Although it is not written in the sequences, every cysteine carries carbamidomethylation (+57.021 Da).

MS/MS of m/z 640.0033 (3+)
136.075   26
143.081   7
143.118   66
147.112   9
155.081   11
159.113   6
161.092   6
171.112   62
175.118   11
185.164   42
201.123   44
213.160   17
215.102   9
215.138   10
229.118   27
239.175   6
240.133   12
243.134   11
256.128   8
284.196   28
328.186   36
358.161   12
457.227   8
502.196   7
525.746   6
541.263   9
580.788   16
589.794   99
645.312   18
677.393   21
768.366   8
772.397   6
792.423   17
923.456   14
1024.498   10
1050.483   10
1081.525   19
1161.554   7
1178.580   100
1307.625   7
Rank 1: AVLVDLEPGTMDSIRSSK [99%]
PTMs: none
Formula: C81H140N22O29S
Monoisotopic mass: 1916.9877 Da
Protein's organism: Homo sapiens
Observed mass: 1916.988 Da
Order not shown by the fragments: A1-V2, D5-L6, S13-R15
Annotated peaks:
1178.580 → y11
589.794 → y11 2+
143.118 → a2
171.112 → b2
201.123 → internal SI
185.164 → internal VL-CO
328.186 → internal LVD
284.196 → b3
229.118 → internal DL
677.393 → y6
1081.525 → y10
645.312 → y12-H2O 2+
213.160 → internal VL
792.423 → y7
580.788 → y11-H2O 2+
923.456 → y8
358.161 → internal DLE
243.134 → internal LE
155.081 → internal PG
1024.498 → y9
215.138 → internal LE-CO
215.102 → internal VD
541.263 → y10 2+
147.112 → y1
768.366 → y14 2+
256.128 → internal PGT
457.227 → internal VDLE
502.196 → internal PGTMD
1161.554 → y11-NH3
1307.625 → y12
161.092 → y3 2+

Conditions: Organism of origin: Homo sapiens. Conditions of this sample: clinical group: rheumatoid arthritis; material: CD14+ monocytes; method: LC-MS/MS Q Exactive. Enzyme: trypsin. How were the ions fragmented? By HCD.